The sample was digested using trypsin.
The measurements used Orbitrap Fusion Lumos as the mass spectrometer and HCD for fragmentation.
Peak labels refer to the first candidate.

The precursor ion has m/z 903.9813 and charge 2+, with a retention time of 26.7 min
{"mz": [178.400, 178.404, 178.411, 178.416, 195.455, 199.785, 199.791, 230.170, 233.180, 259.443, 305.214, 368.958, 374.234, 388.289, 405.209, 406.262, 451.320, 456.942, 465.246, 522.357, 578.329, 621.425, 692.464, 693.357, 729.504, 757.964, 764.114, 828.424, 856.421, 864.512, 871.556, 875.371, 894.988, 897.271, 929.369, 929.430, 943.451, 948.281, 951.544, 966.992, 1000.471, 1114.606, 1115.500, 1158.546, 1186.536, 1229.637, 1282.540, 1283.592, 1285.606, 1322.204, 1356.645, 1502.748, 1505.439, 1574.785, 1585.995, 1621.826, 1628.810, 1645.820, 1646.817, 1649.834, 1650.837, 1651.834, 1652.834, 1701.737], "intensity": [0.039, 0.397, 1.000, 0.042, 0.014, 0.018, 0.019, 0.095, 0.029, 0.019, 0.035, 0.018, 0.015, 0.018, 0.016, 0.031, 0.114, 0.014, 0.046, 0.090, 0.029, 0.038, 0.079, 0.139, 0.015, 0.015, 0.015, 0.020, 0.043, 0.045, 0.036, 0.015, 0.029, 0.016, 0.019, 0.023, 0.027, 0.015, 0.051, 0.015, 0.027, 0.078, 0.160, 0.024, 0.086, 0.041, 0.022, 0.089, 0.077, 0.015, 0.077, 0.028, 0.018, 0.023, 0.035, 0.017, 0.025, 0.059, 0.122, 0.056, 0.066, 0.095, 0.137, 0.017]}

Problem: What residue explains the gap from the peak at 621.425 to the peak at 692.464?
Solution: The spacing comes out at 71.039. That corresponds to alanine (A), residue mass 71.037.

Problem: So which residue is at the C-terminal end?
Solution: Residue: lysine (K).

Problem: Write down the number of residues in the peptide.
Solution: The peptide has 11 residues.

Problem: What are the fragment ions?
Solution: 305.214: whole tag, 451.320: y1, 465.246: b1, 522.357: y2, 578.329: b2, 621.425: y3, 692.464: y4, 693.357: b3, 828.424: a4, 856.421: b4, 864.512: y6, 943.451: b5, 951.544: y7, 1000.471: b6, 1114.606: y8, 1115.500: b7, 1158.546: a8, 1186.536: b8, 1229.637: y9, 1285.606: b9, 1356.645: b10

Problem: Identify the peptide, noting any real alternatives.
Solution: (tmtpro)-C(cam)LDYSGDAVAK(tmtpro) (0.99)

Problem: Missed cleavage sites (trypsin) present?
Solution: No missed sites.

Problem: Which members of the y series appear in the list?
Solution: y1, y2, y3, y4, y6, y7, y8 and y9.